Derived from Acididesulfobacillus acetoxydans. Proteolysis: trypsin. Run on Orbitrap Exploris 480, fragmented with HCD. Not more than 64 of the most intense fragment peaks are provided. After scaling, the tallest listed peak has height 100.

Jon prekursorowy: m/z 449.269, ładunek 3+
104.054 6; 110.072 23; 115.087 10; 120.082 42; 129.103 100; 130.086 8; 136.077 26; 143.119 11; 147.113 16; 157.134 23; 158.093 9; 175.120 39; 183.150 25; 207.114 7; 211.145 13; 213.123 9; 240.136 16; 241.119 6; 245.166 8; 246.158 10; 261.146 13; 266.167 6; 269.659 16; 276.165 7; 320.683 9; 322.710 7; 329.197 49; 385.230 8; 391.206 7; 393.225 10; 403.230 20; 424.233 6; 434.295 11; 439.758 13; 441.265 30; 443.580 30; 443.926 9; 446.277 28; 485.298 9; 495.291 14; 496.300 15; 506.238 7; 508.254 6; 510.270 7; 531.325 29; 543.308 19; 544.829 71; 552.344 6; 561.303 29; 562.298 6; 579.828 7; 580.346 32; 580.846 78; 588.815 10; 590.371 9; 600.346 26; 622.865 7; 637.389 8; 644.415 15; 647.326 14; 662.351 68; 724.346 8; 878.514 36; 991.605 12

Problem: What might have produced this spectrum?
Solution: KEPLSFLKIDR 0.99

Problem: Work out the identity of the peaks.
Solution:
120.082 immonium F
158.093 y1-NH3
175.120 y1
240.136 b2-H2O
241.119 b2-NH3
266.167 y4(2+)
322.710 y5(2+)
403.230 y3
439.758 y7(2+)
496.300 y8(2+)
531.325 y4
544.829 y9(2+)
600.346 y10-H2O(2+)
644.415 y5
878.514 y7
991.605 y8

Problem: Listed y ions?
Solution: y1, y3, y4, y5, y7, y8 and y9.